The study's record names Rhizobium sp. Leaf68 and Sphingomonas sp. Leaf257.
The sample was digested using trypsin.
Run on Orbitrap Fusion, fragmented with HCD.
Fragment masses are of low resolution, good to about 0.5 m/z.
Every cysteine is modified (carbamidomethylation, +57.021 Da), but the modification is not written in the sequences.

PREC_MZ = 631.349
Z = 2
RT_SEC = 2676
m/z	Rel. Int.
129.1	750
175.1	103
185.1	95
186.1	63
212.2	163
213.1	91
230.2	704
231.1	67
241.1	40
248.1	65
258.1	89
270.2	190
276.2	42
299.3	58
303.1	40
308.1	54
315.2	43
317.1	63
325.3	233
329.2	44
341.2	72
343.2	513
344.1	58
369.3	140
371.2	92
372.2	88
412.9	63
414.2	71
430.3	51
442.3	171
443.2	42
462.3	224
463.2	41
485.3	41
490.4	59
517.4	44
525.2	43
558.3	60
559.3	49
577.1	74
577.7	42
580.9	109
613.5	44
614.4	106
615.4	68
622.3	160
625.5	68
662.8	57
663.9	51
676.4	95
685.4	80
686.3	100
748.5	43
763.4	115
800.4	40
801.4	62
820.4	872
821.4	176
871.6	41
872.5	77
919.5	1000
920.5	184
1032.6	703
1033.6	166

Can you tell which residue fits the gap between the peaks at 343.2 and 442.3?
The residue matching the gap of 99.1 is valine (V), residue mass 99.1.

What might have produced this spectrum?
TKIVGSVDWTR
ID confidence: confident, 99%

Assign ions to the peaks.
175.1 y1
276.2 y2
462.3 y3
676.4 y5
763.4 y6
820.4 y7
919.5 y8
1032.6 y9
580.9 y10(2+)
230.2 b2
343.2 b3
442.3 b4
685.4 b7
800.4 b8
212.2 b2-H2O
325.3 b3-H2O
315.2 a3
558.3 a6
622.3 precursor-H2O(2+)
443.2 b4 13C
463.2 y3 13C
821.4 y7 13C
920.5 y8 13C
1033.6 y9 13C

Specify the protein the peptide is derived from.
TonB-dependent receptor (N4G62_01805, A0ABU5LLF3, Sphingomonas sanguinis), residues 705 to 715.

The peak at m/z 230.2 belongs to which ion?
The peak at m/z 230.2 is assigned to b2, which represents the first 2 residues (TK), charge 1+.

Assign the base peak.
m/z 919.5 is y8: the last 8 residues (VGSVDWTR), charge 1+.

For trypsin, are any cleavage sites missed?
1 missed, following K2.